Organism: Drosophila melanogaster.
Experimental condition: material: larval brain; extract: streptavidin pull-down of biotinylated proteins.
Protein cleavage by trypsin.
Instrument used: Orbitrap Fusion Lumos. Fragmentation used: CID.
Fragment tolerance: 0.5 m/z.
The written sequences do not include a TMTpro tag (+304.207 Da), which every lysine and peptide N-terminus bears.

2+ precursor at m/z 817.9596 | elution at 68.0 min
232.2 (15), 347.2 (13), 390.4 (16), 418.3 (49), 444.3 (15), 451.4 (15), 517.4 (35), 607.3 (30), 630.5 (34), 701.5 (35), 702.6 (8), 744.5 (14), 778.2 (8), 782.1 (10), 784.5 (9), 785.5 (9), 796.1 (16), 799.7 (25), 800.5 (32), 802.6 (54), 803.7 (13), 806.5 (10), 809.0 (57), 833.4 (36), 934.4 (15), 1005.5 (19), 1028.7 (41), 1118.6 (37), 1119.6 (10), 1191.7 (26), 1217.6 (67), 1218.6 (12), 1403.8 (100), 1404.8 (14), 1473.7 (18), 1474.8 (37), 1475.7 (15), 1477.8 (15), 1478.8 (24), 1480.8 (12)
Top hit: IVLATPEYPN[Deamidated]GR
Match confidence: 99%
Close rivals: none
Modifications: deamidation on N10
Chemical formula: C68[13C]7H120N16[15N]2O22
Monoisotopic mass: 1633.9000 Da
Error: +2.8 ppm
Protein: Acetyl-CoA carboxylase, isoform A (Acc, A1Z784)
Residues: 1795-1806
Protein's organism: Drosophila melanogaster
Residues the ladder does not order: P6-E7, G11-R12
Fragment matches:
232.2 15 y2
347.2 13 y3
390.4 16 a1
418.3 49 b1
444.3 15 y4
451.4 15 unknown
517.4 35 b2
607.3 30 y5
630.5 34 b3
701.5 35 b4
702.6 8 b4 iso1
744.5 14 unknown
778.2 8 unknown
782.1 10 unknown
784.5 9 b5-18
785.5 9 unknown
796.1 16 unknown
799.7 25 unknown
800.5 32 unknown
802.6 54 b5
803.7 13 b5 iso1
806.5 10 unknown
809.0 57 parent-18(2+)
833.4 36 y7
934.4 15 y8
1005.5 19 y9
1028.7 41 b7
1118.6 37 y10
1119.6 10 y10 iso1
1191.7 26 b8
1217.6 67 y11
1218.6 12 y11 iso1
1403.8 100 b10
1404.8 14 b10 iso1
1473.7 18 unknown
1474.8 37 unknown
1475.7 15 unknown
1477.8 15 unknown
1478.8 24 unknown
1480.8 12 unknown